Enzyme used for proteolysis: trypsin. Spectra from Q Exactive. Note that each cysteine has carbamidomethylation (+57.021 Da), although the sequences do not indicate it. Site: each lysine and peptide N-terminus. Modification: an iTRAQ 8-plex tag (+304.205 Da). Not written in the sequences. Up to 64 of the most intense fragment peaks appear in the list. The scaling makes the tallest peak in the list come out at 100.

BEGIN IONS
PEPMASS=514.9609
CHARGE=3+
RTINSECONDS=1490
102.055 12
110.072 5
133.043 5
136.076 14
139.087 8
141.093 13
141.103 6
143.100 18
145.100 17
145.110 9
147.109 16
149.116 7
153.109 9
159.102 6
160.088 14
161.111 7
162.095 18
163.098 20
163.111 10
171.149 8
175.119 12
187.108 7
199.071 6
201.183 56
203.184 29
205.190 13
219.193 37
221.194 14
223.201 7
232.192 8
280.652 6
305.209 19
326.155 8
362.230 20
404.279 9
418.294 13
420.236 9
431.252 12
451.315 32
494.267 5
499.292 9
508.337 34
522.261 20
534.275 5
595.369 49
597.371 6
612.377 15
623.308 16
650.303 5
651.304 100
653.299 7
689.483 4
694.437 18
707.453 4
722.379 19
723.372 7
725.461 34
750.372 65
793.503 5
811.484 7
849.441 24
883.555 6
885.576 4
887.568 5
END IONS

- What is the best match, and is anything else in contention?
  GCEVVVSGK
Probability correct: 99%
Other candidates: none close

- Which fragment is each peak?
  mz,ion
102.055,Imm-E
133.043,Imm-C(cam)
305.209,whole tag
362.230,b1
451.315,y1
494.267,a2
508.337,y2
522.261,b2
595.369,y3
623.308,a3
651.304,b3
694.437,y4
722.379,a4
750.372,b4
793.503,y5
849.441,b5